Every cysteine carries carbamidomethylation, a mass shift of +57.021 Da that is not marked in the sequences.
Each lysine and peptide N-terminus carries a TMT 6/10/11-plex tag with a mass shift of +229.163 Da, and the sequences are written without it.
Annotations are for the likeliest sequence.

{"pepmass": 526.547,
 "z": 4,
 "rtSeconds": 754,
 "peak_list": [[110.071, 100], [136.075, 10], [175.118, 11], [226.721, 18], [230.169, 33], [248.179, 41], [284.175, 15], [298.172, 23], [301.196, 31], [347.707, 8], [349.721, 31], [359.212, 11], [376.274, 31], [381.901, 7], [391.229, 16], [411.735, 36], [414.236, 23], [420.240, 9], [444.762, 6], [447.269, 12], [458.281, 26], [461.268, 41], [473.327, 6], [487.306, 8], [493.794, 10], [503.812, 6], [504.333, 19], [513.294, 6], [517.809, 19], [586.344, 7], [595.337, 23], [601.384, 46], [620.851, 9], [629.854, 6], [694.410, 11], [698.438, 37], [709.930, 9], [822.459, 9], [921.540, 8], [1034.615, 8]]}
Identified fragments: 376.274: y1; 504.333: y2; 601.384: y3; 301.196: y3^2; 698.438: y4; 349.721: y4^2; 359.212: b1; 458.281: b2; 595.337: b3; 298.172: b3^2; 694.410: b4; 347.707: b4^2; 822.459: b5; 411.735: b5^2; 921.540: b6; 461.268: b6^2; 1034.615: b7; 517.809: b7^2; 586.344: b8^2; 391.229: b8^3; 629.854: b9^2; 420.240: b9^3; 487.306: y2-NH3; 620.851: b9-H2O^2; 110.071: immonium H; 230.169: intact tag
Plausible peptides:
1. EVHVQVLHSM(ox)PPQK (prob. 99%)
PTMs: oxidation on M10
Formula: C88[13C]8H157N23[15N]2O25S
Bonds covered: 13 of 13
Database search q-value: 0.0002

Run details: Material from Arabidopsis thaliana was analysed. The digestion used trypsin. Setup: Q Exactive, HCD.